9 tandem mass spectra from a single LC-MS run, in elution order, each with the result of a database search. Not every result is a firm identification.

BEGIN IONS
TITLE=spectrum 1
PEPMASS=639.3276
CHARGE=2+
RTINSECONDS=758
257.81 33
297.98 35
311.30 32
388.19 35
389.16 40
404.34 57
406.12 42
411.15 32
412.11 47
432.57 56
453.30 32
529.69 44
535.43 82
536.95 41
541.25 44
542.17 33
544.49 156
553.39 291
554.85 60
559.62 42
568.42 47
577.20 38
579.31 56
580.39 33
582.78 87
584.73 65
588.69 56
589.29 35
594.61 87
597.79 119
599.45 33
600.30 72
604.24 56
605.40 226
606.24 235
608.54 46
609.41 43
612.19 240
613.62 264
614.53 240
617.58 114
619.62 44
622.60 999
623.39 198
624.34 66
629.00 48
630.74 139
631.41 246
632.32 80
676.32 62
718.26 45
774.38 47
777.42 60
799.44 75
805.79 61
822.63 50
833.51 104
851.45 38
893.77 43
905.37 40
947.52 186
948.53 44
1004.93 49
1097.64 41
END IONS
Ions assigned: none
Possible sequences: unassigned

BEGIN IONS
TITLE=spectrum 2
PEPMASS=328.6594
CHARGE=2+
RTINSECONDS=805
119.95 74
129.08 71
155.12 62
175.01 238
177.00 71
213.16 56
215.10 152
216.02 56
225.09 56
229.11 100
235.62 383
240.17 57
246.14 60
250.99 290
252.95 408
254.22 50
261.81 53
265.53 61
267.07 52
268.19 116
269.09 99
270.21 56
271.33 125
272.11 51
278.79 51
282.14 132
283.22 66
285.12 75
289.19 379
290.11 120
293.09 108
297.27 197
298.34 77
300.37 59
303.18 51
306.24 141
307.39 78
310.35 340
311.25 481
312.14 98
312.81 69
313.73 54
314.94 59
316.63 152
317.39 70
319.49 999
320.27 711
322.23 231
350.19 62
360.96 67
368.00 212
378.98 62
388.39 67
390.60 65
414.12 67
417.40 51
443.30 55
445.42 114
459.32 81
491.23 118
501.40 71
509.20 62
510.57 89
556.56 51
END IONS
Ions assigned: none
Possible sequences: not identified

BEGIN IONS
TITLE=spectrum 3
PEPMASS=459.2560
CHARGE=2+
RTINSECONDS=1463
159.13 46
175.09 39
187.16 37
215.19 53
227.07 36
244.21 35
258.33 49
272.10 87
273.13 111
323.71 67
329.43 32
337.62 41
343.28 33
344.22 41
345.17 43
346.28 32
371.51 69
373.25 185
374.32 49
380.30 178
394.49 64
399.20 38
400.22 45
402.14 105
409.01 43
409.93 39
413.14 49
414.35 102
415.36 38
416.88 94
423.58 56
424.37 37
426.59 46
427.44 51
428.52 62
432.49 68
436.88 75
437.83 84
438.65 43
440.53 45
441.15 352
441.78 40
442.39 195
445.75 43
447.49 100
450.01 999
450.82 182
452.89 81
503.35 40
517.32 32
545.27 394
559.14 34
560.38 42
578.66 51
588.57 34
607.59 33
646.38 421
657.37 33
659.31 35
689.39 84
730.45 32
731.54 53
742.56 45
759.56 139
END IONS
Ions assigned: none
Possible sequences: no confident match

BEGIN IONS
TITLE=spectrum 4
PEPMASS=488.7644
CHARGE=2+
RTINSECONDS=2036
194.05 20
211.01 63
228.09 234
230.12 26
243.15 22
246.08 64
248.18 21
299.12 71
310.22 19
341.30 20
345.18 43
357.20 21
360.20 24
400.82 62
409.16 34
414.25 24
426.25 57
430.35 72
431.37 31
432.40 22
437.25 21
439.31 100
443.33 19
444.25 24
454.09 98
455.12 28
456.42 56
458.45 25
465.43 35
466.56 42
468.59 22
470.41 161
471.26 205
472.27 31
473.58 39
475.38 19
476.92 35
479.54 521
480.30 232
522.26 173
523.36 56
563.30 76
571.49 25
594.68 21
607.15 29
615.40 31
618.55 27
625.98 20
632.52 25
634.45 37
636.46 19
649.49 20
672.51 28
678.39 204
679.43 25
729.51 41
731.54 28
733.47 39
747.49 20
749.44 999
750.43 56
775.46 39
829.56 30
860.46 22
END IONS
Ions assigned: none
Possible sequences: no reliable match

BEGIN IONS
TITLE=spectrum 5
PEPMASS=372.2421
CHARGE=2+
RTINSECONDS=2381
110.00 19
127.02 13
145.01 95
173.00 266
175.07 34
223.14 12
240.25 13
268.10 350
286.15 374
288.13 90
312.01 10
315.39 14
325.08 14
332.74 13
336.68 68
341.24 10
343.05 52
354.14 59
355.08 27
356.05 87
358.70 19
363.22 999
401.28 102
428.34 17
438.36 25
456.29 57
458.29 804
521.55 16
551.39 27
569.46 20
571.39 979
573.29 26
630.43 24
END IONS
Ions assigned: a_2 (145.01), b_2 (173.00), y_1 (175.07), b_3-H2O (268.10), b_3 (286.15), y_2 (288.13), y_6++ (336.68), b_4 (343.05), prec-H2O++ (363.22), y_3 (401.28), b_5-H2O (438.36), b_5 (456.29), y_4 (458.29), b_6-H2O (551.39), y_5 (571.39)
Possible sequences:
- ATIGLIR, 90%

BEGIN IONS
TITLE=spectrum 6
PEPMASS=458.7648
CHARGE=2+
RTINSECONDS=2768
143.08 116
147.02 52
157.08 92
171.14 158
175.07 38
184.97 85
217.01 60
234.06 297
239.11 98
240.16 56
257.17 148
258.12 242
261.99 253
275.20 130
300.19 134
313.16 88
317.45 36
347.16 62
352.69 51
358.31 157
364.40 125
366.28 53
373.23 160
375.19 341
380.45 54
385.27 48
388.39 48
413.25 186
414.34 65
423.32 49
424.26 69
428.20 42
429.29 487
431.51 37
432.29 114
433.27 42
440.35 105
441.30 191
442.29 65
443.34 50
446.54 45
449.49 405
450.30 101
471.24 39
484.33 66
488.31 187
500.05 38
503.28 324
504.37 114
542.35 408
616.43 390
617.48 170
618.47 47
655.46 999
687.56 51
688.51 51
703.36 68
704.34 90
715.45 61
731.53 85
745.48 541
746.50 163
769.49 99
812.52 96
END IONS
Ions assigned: y_1-H2O (157.08), y_1 (175.07), y_2 (261.99), b_3 (300.19), y_3-NH3 (358.31), y_6++ (373.23), y_3 (375.19), a_4 (385.27), b_4 (413.25), b_4 isotope (414.34), prec-H2O++ (449.49), b_5 (542.35), b_6 (655.46), y_6 (745.48), y_6 isotope (746.50)
Possible sequences:
- NGKLELSR, 55%
- LWEILSR, 30%
- none of these, 15%
The fragments do not clearly separate these candidates.

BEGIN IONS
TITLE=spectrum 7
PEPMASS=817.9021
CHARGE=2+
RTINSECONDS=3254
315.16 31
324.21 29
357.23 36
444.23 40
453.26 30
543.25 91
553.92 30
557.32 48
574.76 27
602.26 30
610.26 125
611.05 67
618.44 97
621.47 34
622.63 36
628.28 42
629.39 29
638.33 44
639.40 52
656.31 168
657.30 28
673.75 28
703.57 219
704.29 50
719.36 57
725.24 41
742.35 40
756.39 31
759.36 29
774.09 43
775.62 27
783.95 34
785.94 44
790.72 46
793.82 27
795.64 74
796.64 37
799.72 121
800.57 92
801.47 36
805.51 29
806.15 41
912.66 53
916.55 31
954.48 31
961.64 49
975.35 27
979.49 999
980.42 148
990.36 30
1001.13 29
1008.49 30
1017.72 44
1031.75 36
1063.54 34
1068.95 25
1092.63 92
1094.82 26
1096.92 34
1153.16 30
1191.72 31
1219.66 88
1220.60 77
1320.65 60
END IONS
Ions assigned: b_2 (315.16), b_3 (444.23), b_4 (543.25), y_5 (618.44), a_5 (628.28), b_5-H2O (638.33), b_5-NH3 (639.40), b_5 (656.31), b_5 isotope (657.30), y_6 (719.36), b_7 (916.55), y_8 (979.49), y_8 isotope (980.42), y_9 (1092.63), y_10 (1191.72), y_11 (1320.65)
Possible sequences:
- WQEVIPYTPAM[+15.9949]QR, 90%

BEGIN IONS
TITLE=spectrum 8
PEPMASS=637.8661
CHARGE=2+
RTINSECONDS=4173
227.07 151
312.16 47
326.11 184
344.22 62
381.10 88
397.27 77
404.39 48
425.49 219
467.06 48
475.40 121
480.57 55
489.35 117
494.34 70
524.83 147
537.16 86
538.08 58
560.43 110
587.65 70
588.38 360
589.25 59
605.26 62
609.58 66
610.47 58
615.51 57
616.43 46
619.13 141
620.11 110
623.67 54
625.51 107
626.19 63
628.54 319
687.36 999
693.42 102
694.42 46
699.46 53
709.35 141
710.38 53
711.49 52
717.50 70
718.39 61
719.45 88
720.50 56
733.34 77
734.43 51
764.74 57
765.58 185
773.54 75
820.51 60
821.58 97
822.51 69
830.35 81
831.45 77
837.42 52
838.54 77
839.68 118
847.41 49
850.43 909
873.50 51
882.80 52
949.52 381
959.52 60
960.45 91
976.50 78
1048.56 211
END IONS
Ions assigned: b_2 (227.07), b_3 (326.11), y_5++ (344.22), a_4 (397.27), b_4 or y_6++ (425.49), y_7++ (475.40), y_8++ (524.83), a_5 (560.43), b_5 (588.38), b_5 isotope (589.25), prec-H2O++ (628.54), y_5 (687.36), y_6 (850.43), y_7 (949.52), y_8 (1048.56)
Possible sequences:
- LLVVYPWTQR, 80%
- none of these, 20%

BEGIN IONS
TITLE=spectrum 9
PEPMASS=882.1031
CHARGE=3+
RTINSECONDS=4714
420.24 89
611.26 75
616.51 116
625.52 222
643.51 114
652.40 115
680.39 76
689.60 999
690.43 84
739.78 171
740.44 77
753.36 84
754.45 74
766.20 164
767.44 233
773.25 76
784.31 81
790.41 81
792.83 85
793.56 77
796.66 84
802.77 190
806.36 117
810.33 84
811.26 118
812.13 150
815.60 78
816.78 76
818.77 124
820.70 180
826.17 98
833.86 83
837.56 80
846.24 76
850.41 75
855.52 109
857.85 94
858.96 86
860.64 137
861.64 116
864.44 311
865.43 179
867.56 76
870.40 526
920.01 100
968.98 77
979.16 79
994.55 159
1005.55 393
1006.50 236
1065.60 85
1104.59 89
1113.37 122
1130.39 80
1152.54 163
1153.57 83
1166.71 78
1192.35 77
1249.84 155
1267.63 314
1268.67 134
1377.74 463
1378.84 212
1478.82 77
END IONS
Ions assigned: none
Possible sequences: no reliable match

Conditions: The sample: organism: groundwater microbial community; material: filtered groundwater biomass; setting: high-CO2 cold-water geyser groundwater; extract: SDS protein extract, in-gel tryptic digest. enzyme=trypsin. Mass spectrometer LTQ Orbitrap Elite, fragmentation CID. Expect fragment mass errors of up to 0.5 m/z.